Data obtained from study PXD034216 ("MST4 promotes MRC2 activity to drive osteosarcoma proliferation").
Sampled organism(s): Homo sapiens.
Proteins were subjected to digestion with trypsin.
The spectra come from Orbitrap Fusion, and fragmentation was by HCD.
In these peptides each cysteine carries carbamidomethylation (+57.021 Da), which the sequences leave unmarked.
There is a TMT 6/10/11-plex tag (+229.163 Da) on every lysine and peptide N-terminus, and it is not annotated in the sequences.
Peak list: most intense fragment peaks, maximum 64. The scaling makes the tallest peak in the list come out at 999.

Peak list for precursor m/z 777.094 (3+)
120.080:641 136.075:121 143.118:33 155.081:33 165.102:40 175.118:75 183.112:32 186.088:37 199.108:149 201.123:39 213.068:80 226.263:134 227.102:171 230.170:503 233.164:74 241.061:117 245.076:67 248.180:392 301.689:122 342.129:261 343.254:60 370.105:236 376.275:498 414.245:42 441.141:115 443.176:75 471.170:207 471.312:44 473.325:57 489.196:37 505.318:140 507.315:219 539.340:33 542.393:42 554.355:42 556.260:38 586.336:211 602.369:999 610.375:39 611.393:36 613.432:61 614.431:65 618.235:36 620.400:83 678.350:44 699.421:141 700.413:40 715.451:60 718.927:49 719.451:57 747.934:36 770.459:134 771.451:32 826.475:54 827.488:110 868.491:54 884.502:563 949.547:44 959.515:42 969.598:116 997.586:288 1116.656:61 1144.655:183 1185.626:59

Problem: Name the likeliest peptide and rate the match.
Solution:
- LQDLAGGIFPEDEIPEK	0.99

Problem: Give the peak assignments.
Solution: 120.080: immonium F; 186.088: int. AGG; 199.108: int. PE-CO; 227.102: int. PE; 230.170: whole tag; 245.076: int. ED; 301.689: y3++; 342.129: int. PED; 343.254: b1; 376.275: y1; 471.170: int. PEDE; 471.312: b2; 489.196: int. FPED; 505.318: y2; 586.336: b3; 602.369: y3; 699.421: b4; 715.451: y4; 770.459: b5; 827.488: b6; 884.502: b7; 959.515: y6; 997.586: b8; 1116.656: a9; 1144.655: b9; 1185.626: y8

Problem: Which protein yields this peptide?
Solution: Ribosomal RNA processing protein 1 homolog A (RRP1, P56182), residues 331 to 347.

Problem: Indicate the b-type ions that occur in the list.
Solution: b1, b2, b3, b4, b5, b6, b7, b8 and b9.

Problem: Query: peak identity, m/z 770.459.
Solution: The identity of the m/z 770.459 peak is b5: the first 5 residues (LQDLA), charge 1+.

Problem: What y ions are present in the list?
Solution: y1, y2, y3, y4, y6 and y8.